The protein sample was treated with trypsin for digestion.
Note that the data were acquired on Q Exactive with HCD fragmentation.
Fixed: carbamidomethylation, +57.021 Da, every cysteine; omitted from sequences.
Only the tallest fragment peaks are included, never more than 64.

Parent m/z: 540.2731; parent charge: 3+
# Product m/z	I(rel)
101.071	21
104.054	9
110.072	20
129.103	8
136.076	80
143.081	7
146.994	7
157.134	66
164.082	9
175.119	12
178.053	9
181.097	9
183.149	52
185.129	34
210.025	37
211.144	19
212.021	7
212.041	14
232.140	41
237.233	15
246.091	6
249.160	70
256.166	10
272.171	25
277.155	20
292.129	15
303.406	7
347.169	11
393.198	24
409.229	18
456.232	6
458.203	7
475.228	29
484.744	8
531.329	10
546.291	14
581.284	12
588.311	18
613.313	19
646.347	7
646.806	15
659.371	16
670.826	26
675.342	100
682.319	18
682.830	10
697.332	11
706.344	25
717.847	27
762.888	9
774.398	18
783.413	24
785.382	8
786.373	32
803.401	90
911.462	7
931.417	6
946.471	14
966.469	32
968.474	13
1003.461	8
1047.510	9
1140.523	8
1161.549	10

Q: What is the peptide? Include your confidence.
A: ALAAMNTYHDEVRK [99%]

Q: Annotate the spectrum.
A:
531.329	y4
646.347	y5
783.413	y6
946.471	y7
1047.510	y8
1161.549	y9
581.284	y9²⁺
646.806	y10²⁺
682.319	y11²⁺
717.847	y12²⁺
774.398	y13²⁺
185.129	b2
256.166	b3
129.103	y1-H2O
157.134	a2
104.054	immonium M
110.072	immonium H
136.076	immonium Y

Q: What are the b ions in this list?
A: b2 and b3.

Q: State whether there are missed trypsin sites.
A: missed=1; after R13.

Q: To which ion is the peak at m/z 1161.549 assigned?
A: m/z 1161.549 corresponds to y9, i.e. the last 9 residues (NTYHDEVRK), charge 1+.

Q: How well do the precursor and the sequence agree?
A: From the calculated m/z, 540.2717, an error of +2.6 ppm follows.